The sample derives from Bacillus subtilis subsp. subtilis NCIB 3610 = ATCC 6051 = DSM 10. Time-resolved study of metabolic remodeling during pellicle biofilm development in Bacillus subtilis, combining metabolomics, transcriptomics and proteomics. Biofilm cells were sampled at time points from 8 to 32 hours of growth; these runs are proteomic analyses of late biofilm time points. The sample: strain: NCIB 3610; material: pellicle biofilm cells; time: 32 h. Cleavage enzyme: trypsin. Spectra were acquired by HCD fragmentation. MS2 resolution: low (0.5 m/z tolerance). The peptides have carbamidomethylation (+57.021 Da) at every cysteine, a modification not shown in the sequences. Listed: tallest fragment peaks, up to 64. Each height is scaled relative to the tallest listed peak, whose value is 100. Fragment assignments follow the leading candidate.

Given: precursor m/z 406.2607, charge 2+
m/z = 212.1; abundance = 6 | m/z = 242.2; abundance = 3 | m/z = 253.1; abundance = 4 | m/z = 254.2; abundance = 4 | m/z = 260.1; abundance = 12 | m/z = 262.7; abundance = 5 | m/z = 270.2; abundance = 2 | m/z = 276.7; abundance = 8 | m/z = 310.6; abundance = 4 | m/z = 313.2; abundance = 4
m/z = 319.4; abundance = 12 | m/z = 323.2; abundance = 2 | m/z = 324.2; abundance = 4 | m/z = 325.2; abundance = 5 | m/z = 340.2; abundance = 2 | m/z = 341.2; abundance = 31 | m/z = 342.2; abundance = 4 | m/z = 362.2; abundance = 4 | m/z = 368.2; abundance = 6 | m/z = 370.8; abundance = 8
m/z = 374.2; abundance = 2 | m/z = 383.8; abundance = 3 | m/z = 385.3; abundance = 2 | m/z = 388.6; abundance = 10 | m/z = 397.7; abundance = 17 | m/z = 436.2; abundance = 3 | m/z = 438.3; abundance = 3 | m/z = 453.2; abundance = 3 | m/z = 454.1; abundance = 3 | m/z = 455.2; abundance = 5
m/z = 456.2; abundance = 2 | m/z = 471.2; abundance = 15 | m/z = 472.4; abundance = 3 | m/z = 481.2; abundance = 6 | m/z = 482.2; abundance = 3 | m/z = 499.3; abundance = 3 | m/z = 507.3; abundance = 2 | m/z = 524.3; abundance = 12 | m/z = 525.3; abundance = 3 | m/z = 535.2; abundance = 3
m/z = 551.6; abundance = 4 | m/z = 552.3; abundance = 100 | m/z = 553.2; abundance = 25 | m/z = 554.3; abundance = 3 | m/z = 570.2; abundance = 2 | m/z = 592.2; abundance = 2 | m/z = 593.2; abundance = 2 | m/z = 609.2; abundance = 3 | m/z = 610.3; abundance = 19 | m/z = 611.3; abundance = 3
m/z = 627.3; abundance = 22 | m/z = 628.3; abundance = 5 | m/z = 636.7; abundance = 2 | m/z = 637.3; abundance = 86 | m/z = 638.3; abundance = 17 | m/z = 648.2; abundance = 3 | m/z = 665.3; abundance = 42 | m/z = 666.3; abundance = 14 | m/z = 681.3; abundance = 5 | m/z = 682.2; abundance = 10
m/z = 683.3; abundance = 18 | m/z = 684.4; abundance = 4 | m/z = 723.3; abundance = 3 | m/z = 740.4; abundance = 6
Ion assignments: 260.1 -> y2+, 374.2 -> y3+, 471.2 -> y4+, 627.3 -> y5+, 740.4 -> y6+, 341.2 -> b3+, 438.3 -> b4+, 552.3 -> b5+, 276.7 -> b5++, 665.3 -> b6+, 242.2 -> y2-H2O+, 610.3 -> y5-NH3+, 323.2 -> b3-H2O+, 324.2 -> b3-NH3+, 535.2 -> b5-NH3+, 313.2 -> a3+, 524.3 -> a5+, 637.3 -> a6+, 553.2 -> b5+ 13C, 611.3 -> y5-NH3+ 13C, 628.3 -> y5+ 13C, 666.3 -> b6+ 13C
Match: AIRPNLK (prob. 99%)
PTMs: none | Elemental formula: C36H66N12O9 | Theoretical neutral mass: 810.5076 Da | Mass error: -0.9 ppm | Bond coverage: 6 of 6 | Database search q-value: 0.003 | Precursor neutral mass: 810.507 Da